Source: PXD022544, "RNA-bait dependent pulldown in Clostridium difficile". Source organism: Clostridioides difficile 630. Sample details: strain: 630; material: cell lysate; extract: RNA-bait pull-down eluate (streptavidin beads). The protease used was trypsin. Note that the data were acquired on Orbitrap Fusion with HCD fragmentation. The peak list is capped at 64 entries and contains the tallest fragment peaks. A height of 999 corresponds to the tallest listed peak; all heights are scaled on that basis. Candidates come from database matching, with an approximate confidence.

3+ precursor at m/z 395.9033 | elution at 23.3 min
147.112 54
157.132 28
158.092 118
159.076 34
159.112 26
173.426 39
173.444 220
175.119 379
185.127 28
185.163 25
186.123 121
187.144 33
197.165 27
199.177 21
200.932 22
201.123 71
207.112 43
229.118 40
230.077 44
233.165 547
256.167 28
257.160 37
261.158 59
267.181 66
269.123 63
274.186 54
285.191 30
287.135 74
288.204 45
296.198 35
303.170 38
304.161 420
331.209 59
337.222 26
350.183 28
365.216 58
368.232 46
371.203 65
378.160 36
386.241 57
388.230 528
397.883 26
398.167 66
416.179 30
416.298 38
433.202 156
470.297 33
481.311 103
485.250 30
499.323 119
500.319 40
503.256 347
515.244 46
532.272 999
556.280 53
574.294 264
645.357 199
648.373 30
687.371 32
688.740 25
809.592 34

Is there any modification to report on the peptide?
No modifications to list.

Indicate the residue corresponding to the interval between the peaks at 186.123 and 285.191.
The gap equals 99.068 and corresponds to valine (V), which has a residue mass of 99.068.

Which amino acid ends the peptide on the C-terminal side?
R (arginine).

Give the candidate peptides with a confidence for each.
GKVTILADGGVR 99%

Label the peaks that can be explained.
ion	m/z
y1-NH3	158.092
y1	175.119
b2	186.123
internal DGG	230.077
y2-NH3	257.160
b3-H2O	267.181
y2	274.186
b3	285.191
y3	331.209
b4-H2O	368.232
y4-NH3	371.203
b4	386.241
y4	388.230
b5-H2O	481.311
y5-H2O	485.250
b5	499.323
y5	503.256
y6-H2O	556.280
y6	574.294
y7	687.371

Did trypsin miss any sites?
1, namely after K2.

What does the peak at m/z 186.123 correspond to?
Peak m/z 186.123 -> b2: the first 2 residues (GK), charge 1+.